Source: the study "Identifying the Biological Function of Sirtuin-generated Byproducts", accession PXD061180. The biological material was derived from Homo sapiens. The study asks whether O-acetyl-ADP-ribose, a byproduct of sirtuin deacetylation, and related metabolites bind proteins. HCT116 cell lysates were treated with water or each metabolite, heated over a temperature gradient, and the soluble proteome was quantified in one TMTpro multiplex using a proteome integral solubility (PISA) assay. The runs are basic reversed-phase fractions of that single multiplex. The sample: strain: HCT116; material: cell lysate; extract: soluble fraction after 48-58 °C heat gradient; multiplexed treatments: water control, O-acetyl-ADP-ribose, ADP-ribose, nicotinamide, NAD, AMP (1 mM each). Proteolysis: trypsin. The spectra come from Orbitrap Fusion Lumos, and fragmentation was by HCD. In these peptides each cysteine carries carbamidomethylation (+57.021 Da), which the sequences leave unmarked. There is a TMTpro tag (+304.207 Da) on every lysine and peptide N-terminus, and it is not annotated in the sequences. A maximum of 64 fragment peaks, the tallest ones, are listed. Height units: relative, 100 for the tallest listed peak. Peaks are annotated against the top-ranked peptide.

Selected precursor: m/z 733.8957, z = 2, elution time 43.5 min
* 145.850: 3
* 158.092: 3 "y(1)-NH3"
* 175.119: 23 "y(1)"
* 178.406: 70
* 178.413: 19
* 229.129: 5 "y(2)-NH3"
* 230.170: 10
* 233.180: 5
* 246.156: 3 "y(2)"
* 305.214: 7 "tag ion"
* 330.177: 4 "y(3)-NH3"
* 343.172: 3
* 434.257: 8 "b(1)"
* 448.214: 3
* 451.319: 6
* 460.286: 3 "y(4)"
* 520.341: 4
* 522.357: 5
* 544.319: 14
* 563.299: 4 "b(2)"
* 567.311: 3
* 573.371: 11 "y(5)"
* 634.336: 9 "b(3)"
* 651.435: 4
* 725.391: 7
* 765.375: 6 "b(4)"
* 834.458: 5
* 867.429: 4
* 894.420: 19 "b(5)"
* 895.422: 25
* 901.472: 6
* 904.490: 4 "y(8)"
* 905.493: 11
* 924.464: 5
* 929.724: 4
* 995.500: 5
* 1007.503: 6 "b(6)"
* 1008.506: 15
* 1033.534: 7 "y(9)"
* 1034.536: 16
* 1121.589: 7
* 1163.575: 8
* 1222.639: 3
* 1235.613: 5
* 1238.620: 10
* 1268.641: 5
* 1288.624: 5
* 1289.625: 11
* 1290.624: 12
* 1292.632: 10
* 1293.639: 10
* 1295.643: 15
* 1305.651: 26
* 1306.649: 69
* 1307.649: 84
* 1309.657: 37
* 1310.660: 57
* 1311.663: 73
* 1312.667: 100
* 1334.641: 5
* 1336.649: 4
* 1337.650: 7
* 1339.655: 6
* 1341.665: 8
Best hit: EEAMEILTAR
How sure: good, 90%
Calculated monoisotopic mass: 1465.7771 Da
Precursor mass error: -0.2 ppm
Matched intensity: 13%
Bonds covered: 8 of 9
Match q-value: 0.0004
Source protein: SPATS2-like protein (SPATS2L, Q9NUQ6)
Neutral mass: 1465.777 Da